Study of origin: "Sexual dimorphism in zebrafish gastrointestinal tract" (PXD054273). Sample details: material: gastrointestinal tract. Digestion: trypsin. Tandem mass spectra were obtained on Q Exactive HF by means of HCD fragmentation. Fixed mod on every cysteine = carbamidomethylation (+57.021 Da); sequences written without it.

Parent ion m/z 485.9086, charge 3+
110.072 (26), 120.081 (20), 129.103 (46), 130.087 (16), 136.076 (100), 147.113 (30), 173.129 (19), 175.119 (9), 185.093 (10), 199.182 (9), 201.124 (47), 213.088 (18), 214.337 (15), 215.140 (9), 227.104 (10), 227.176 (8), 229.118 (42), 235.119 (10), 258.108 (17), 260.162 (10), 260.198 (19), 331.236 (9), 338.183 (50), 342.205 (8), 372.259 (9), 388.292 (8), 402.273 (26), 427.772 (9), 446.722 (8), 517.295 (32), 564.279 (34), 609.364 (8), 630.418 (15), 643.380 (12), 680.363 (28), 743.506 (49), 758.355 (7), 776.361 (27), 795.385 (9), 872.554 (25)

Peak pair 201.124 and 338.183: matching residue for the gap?
Delta = 137.059; match: histidine (H) (residue mass 137.059).

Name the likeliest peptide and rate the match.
{"TVHPEPDYDAALK": "confident, 99%"}

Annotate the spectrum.
imm(H) 110.072
y1-H2O 129.103
y1-NH3 130.087
imm(Y) 136.076
y1 147.113
a2 173.129
int. PD-CO 185.093
b2 201.124
int. PD 213.088
int. PE 227.104
int. HP 235.119
int. DAA 258.108
y2 260.198
y3 331.236
b3 338.183
y4 402.273
y8 2+ 446.722
y5 517.295
b5 564.279
y6 680.363
b7-H2O 758.355
b7 776.361
y7 795.385

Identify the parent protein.
Aminoacylase-1 isoform X1 (acy1, A0AC58IDX9), residues 43 to 55 (not unique: other genes encoding it, 1).

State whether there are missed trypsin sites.
None were missed.

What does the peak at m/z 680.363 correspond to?
m/z 680.363 is assigned as y6, that is, the last 6 residues (YDAALK), charge 1+.

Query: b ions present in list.
b2, b3, b5 and b7.